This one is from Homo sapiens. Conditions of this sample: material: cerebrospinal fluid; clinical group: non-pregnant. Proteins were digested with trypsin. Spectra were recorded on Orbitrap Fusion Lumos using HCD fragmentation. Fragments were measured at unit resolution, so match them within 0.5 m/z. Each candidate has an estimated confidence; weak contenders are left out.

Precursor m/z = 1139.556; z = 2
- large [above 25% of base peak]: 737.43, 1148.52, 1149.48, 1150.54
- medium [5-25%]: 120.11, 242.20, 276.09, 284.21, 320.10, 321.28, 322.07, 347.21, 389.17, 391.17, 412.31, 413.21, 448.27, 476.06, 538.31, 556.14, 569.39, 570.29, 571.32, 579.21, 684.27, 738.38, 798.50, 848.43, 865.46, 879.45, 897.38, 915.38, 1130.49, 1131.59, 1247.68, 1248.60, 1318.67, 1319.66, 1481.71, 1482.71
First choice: AFCSFQIYAVPWQGTMTLSK
How sure: very strong
Chemical formula: C106H156N24O28S2 | Calculated mass: 2277.0962 Da | Share of listed intensity explained: 65% | Bond coverage: 12 of 19 | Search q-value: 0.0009 | Protein match: Cystatin-C (CST3, P01034) | Residues: 121-140 | Taxon: Homo sapiens | Neutral mass: 2277.097 Da | Order not fixed by the main ion series: A1-C3, S4-F5, P11-W12, G14-T15, L18-K20
Fragment matches: 1148.52 -> y10, 1149.48 -> y10 isotope, 737.43 -> y7, 1247.68 -> y11, 865.46 -> y8, 448.27 -> y4, 1248.60 -> y11 isotope, 684.27 -> b6, 391.17 -> b4-H2O, 1481.71 -> y13, 1131.59 -> y10-NH3, 347.21 -> y3, 322.07 -> b3, 738.38 -> y7 isotope, 1130.49 -> b10, 848.43 -> y8-NH3, 1319.66 -> y12 isotope, 1318.67 -> y12, 579.21 -> y5, 120.11 -> immonium F, 556.14 -> b5, 538.31 -> b5-H2O